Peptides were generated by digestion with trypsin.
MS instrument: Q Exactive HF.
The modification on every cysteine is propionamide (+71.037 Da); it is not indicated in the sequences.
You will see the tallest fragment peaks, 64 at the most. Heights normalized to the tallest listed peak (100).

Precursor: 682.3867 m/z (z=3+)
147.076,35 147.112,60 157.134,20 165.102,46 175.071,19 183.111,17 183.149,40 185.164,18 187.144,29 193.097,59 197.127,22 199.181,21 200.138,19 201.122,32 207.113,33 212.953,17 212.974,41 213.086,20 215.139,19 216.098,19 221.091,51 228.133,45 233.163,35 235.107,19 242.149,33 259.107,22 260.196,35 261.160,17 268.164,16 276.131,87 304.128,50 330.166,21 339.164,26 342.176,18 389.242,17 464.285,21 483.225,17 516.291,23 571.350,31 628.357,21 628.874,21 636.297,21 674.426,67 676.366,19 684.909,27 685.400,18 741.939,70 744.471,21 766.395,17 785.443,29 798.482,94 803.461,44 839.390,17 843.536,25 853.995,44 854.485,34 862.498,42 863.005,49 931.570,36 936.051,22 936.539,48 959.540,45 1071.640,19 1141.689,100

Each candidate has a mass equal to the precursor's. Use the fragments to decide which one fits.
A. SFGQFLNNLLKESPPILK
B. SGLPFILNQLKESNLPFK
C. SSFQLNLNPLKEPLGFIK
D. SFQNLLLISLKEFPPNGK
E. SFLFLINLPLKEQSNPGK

SSFQLNLNPLKEPLGFIK, listed as C. The number of matched b and y ions is 4 for A, 1 for B, 14 for C, 2 for D and 2 for E.

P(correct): 99%
Fragment assignments: 147.08 is a2; 147.11 is y1; 175.07 is b2; 260.20 is y2; 268.16 is internal PLG; 304.13 is b3-H2O; 342.18 is internal NLN; 464.29 is y4; 571.35 is y10(2+); 674.43 is y6; 684.91 is y12(2+); 741.94 is y13(2+); 785.44 is y7-H2O; 798.48 is y14(2+); 803.46 is y7; 854.00 is y15-NH3(2+); 862.50 is y15(2+); 863.01 is y15(2+) isotope; 931.57 is y8; 936.05 is y16(2+); 1141.69 is y10